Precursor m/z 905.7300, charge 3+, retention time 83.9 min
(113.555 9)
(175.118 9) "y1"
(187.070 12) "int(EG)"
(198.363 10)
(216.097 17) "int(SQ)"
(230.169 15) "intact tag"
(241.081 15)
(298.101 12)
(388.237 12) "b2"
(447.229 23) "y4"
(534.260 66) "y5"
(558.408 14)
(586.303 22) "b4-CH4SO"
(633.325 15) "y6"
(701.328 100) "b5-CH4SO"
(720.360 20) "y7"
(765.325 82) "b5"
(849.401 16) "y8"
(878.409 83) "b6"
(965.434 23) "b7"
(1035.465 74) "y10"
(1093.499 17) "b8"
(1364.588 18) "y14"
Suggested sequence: [+229.1629]-GTM[+15.9949]DDISQEEGGSQGEESVSGSQR (0.99)
Mods: a TMT 6/10/11-plex tag on the N-terminus and oxidation on M3
Formula: C102[13C]4H172N31[15N]O49S
Calculated mass: 2714.1776 Da
Precursor error: -3.5 ppm
Bonds covered: 13 of 23
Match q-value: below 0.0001
Measured neutral mass: 2714.168 Da
Order not fixed by the main ion series: G1-T2, M3-D5, G11-Q14, G15-E16, G21-Q23

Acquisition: The study covers Mus musculus and Rattus norvegicus. Proteins were subjected to digestion with trypsin. Acquired on Q Exactive HF.